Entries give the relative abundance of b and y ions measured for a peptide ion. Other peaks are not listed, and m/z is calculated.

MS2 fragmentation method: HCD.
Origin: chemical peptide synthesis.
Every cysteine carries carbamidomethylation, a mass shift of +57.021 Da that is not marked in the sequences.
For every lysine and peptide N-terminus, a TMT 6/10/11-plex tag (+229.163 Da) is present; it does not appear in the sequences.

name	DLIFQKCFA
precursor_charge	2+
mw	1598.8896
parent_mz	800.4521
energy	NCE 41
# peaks
345.197(999) <b(1)>
397.154(20) <y(3)>
458.281(799) <b(2)>
571.365(509) <b(3)>
602.379(70) <b(6)++>
682.394(40) <b(7)++>
718.434(210) <b(4)>
754.412(170) <y(4)>
755.928(10) <b(8)++>
846.492(130) <b(5)>
882.471(90) <y(5)>
1029.539(140) <y(6)>
1142.623(40) <y(7)>
1255.707(30) <y(8)>

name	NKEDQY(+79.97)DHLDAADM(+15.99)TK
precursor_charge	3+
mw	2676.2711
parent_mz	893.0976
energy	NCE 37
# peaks
344.213(90) <b(1)>
351.239(30) <b(2)++>
376.276(420) <y(1)>
415.760(90) <b(3)++>
473.274(679) <b(4)++>
477.323(220) <y(2)>
537.303(120) <b(5)++>
623.819(40) <y(9)++>
624.359(160) <y(3)>
658.818(90) <b(6)++>
701.471(40) <b(2)>
716.331(999) <b(7)++>
739.386(90) <y(4)>
784.861(649) <b(8)++>
810.423(110) <y(5)>
830.514(80) <b(3)>
841.403(200) <b(9)++>
881.460(150) <y(6)>
898.916(609) <b(10)++>
934.435(180) <b(11)++>
945.541(300) <b(4)>
969.954(100) <b(12)++>
996.487(170) <y(7)>
1027.467(150) <b(13)++>
1073.599(40) <b(5)>
1109.571(70) <y(8)>
1246.630(50) <y(9)>
1316.629(20) <b(6)>
1431.656(110) <b(7)>

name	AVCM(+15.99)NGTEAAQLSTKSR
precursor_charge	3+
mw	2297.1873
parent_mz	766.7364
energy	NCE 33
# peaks
175.119(400) <y(1)>
262.151(133) <y(2)>
301.207(999) <b(1)>
310.208(67) <y(3)++>
360.732(44) <y(4)++>
400.276(866) <b(2)>
404.248(67) <y(5)++>
460.790(89) <y(6)++>
524.819(111) <y(7)++>
560.306(599) <b(3)>
595.856(311) <y(9)++>
619.409(89) <y(3)>
660.378(289) <y(10)++>
707.342(133) <b(4)>
710.901(89) <y(11)++>
720.457(133) <y(4)>
739.412(244) <y(12)++>
796.434(133) <y(13)++>
807.489(555) <y(5)>
821.385(67) <b(5)>
878.406(44) <b(6)>
920.573(422) <y(6)>
999.501(44) <y(16)++>
1048.631(333) <y(7)>
1062.545(44) <b(16)++>
1108.496(44) <b(8)>
1119.668(377) <y(8)>
1190.705(311) <y(9)>
1250.571(44) <b(10)>
1319.748(200) <y(10)>
1420.796(89) <y(11)>
1477.817(111) <y(12)>
1591.860(89) <y(13)>
1679.793(44) <b(14)>